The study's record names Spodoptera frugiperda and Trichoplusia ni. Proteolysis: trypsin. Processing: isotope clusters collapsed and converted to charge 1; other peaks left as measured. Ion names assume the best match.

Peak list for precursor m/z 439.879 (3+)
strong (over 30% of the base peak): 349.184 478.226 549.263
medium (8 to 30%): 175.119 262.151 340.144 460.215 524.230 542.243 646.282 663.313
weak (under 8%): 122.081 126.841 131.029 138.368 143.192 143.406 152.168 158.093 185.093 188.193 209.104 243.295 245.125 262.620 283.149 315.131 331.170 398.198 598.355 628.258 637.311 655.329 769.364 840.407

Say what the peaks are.
175.119 y(1); 262.151 y(2); 349.184 y(3); 478.226 y(4); 549.263 y(5); 663.313 y(6); 340.144 b(3); 542.243 b(5); 655.329 b(6); 769.364 b(7); 840.407 b(8); 158.093 y(1)-NH3; 245.125 y(2)-NH3; 331.170 y(3)-H2O; 460.215 y(4)-H2O; 646.282 y(6)-NH3; 524.230 b(5)-H2O; 262.620 b(5)-H2O²⁺; 637.311 b(6)-H2O; 209.104 internal AH; 315.131 internal NAE

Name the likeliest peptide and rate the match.
MAHTTLNAESSR - 0.99

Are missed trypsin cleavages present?
No missed sites.

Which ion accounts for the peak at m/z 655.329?
m/z 655.329 is b(6): the first 6 residues (MAHTTL), charge 1+.